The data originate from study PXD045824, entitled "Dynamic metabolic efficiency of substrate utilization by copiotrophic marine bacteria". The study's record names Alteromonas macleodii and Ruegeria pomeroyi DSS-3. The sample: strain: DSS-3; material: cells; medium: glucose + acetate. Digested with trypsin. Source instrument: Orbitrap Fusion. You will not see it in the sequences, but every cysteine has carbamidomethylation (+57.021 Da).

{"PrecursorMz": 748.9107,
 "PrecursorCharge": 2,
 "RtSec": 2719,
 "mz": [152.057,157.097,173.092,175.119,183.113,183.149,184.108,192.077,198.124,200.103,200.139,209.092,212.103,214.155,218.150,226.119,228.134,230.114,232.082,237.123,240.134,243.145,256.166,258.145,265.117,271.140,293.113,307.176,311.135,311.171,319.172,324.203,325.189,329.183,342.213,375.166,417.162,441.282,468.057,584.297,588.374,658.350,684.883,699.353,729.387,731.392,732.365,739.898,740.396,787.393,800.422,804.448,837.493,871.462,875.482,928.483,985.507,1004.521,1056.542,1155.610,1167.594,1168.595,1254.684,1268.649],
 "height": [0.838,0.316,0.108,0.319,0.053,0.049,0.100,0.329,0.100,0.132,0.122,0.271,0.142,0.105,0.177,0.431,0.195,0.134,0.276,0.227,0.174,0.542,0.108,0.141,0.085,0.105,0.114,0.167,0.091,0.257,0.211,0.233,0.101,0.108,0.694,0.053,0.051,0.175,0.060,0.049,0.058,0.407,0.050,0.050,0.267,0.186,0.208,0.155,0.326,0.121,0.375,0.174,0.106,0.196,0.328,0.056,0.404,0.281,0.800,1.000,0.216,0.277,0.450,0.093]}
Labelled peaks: 175.119 [y1] | 319.172 [y3] | 658.350 [y6] | 729.387 [y7] | 800.422 [y8] | 871.462 [y9] | 985.507 [y10] | 1056.542 [y11] | 1155.610 [y12] | 1254.684 [y13] | 243.145 [b2] | 342.213 [b3] | 441.282 [b4] | 226.119 [b2-17] | 324.203 [b3-18] | 325.189 [b3-17] | 740.396 [p-17^2] | 240.134 [internal AAP] | 311.171 [internal AAAP]
Putative peptide: NKVVANAAAPIEGSR, confident
Elemental formula: C63H109N21O21 | Calculated monoisotopic mass: 1495.8107 Da | Precursor error: -2.6 ppm | Matched intensity: 51% | Backbone bonds with an ion: 10 of 14 | Source protein: Ser/Thr protein phosphatase/nucleotidase, putative (SPO2904, Q5LPE4) | Protein's organism: Ruegeria pomeroyi | Precursor neutral mass: 1495.807 Da